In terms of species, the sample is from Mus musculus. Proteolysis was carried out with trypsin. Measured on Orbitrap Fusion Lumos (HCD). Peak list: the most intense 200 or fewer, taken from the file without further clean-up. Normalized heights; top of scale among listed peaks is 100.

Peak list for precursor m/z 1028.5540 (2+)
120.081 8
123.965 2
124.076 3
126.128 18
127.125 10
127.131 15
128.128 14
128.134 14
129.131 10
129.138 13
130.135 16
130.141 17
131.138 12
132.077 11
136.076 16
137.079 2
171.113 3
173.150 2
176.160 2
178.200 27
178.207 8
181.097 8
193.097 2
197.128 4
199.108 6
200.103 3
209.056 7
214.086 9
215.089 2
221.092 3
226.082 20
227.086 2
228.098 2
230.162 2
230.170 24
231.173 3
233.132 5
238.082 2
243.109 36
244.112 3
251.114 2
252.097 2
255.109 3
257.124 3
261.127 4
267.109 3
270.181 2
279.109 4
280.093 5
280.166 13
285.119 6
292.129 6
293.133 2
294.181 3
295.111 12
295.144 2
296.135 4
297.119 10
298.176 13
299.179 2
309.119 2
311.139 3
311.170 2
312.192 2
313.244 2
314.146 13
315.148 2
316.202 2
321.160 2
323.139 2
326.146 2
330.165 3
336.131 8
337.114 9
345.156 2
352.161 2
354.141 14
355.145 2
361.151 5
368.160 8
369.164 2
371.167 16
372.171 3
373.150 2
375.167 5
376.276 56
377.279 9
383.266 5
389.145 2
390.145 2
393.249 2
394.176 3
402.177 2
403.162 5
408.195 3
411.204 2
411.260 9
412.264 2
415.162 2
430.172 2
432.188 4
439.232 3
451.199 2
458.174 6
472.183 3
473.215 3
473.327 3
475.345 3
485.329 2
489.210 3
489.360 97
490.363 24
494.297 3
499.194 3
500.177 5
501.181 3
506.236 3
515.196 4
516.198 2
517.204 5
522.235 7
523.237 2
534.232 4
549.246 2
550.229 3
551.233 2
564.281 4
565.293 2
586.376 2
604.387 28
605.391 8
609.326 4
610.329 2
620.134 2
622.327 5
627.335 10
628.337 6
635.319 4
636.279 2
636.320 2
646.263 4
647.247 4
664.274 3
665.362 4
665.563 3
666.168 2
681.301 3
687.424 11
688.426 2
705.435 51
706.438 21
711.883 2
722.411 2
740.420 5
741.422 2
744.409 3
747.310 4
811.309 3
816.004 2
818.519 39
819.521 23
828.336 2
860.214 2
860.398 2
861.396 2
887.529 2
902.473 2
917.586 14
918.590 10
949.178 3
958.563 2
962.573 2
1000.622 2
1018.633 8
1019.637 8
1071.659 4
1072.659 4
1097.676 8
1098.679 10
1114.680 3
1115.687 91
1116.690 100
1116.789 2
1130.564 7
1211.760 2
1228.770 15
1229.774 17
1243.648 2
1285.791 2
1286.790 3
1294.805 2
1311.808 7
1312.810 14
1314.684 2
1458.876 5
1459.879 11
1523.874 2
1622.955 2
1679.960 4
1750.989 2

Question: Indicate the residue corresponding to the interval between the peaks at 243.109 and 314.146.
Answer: Difference 71.037, in line with alanine (A) (residue mass 71.037).

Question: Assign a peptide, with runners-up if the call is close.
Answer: NQAGYFM(+15.99)LPTVITDIK(+229.16)
Conf.: confident, 99%

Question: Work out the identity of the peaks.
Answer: 1116.690 [y8 13C] | 489.360 [y2] | 1115.687 [y8] | 376.276 [y1] | 705.435 [y4] | 818.519 [y5] | 243.109 [b2] | 604.387 [y3] | 490.363 [y2 13C] | 230.170 [whole tag] | 819.521 [y5 13C] | 706.438 [y4 13C] | 226.082 [b2-NH3] | 126.128 [reporter] | 130.141 [reporter] | 1229.774 [y9 13C] | 130.135 [reporter] | 371.167 [b4] | 136.076 [imm(Y)] | 127.131 [reporter] | 1228.770 [y9] | 354.141 [b4-NH3] | 128.128 [reporter] | 917.586 [y6] | 128.134 [reporter] | 280.166 [PTV-H2O internal] | 314.146 [b3] | 298.176 [PTV internal] | 129.138 [reporter] | 131.138 [reporter] | 295.111 [FM(+15.99) internal] | 687.424 [y4-H2O] | 918.590 [y6 13C] | 1098.679 [y8-H2O 13C] | 297.119 [b3-NH3] | 127.125 [reporter] | 627.335 [PTVITD internal] | 129.131 [reporter] | 377.279 [y1 13C] | 411.260 [LPTV internal] | 1097.676 [y8-H2O] | 368.160 [GYF internal] | 605.391 [y3 13C] | 1018.633 [y7] | 120.081 [imm(F)] | 181.097 [PT-H2O internal] | 1019.637 [y7 13C] | 1311.808 [y10-CH4SO] | 458.174 [YFM(+15.99) internal] | 199.108 [PT internal] | 628.337 [PTVITD internal 13C] | 292.129 [AGY internal] | 233.132 [M(+15.99)L-CO internal] | 517.204 [b5-NH3] | 1458.876 [y11-CH4SO] | 515.196 [GYFM(+15.99) internal] | 534.232 [b5] | 261.127 [M(+15.99)L internal] | 296.135 [b3-H2O] | 221.092 [GY internal] | 681.301 [b6] | 311.139 [YF internal] | 244.112 [b2 13C] | 506.236 [a5] | 408.195 [FM(+15.99)L internal] | 200.103 [QA internal] | 231.173 [whole tag 13C] | 811.309 [b7-NH3] | 664.274 [b6-NH3] | 257.124 [QAG internal] | 372.171 [b4 13C] | 330.165 [ITD internal] | 171.113 [PT-CO internal] | 294.181 [LPT-H2O internal] | 137.079 [imm(Y) 13C] | 193.097 [GY-CO internal] | 369.164 [GYF internal 13C] | 586.376 [y3-H2O] | 355.145 [b4-NH3 13C] | 1000.622 [y7-H2O] | 516.198 [GYFM(+15.99) internal 13C] | 412.264 [LPTV internal 13C] | 227.086 [b2-NH3 13C] | 828.336 [b7] | 293.133 [AGY internal 13C] | 688.426 [y4-H2O 13C] | 315.148 [b3 13C] | 312.192 [LPT internal] | 299.179 [PTV internal 13C]

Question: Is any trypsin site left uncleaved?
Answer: Zero missed sites.

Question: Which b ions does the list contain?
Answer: b2, b3, b4, b5, b6 and b7.

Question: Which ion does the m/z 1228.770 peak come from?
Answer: m/z 1228.770 is y9: the last 9 residues (LPTVITDIK), charge 1+.

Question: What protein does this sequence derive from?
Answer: 2-aminomuconic semialdehyde dehydrogenase (Aldh8a1, Q8BH00), residues 367 to 382.